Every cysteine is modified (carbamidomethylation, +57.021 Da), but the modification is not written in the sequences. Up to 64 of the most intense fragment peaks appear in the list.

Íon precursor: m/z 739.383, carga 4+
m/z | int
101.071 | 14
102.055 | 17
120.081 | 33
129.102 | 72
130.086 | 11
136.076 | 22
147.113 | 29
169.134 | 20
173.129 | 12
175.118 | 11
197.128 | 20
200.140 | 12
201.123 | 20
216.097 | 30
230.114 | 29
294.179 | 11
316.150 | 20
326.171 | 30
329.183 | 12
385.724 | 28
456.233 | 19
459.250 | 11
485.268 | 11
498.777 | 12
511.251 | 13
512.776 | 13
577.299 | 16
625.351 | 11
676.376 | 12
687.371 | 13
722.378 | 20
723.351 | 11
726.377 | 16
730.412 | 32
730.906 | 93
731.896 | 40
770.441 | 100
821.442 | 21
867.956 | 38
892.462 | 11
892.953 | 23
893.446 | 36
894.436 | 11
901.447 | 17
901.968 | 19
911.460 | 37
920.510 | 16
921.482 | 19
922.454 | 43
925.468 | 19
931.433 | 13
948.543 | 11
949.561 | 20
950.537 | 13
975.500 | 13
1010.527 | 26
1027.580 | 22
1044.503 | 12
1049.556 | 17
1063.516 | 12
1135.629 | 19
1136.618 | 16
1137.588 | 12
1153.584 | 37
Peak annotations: {"y1 +K": 147.11, "y7": 770.44, "y7^2": 385.72, "y10 +GSL": 1027.58, "b2 +TN": 216.10, "b3 +L": 329.18, "b9": 911.46, "b9^2": 456.23, "b10^2 +L": 512.78, "b11 +E": 1153.58, "b11^2": 577.30, "y1-H2O": 129.10, "y1-NH3": 130.09, "y17-H2O^2": 892.46, "y17-NH3^2": 892.95, "b7-H2O": 722.38, "b9-H2O": 893.45, "b9-NH3": 894.44, "EPV internal": 326.17, "PANVE internal": 511.25, "Imm-Q": 101.07, "Imm-E": 102.06, "Imm-Y": 136.08}
Likeliest peptide: TNLKPEGGNLEPVEGYTQGSLPANVEIK (good)
Modified residues: none | Elemental formula: C129H208N34O45 | Bonds covered: 8 of 27 | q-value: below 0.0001 | Measured neutral mass: 2953.503 Da | Stretches of unproven order: T1-N2, K4-N9, P12-Q18, G19-L21, P22-I27

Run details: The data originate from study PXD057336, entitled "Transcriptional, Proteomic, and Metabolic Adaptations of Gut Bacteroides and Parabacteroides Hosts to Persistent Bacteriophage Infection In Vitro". Cleavage enzyme: trypsin. Mass spectrometer: Orbitrap Exploris 480. Fragmentation method: HCD.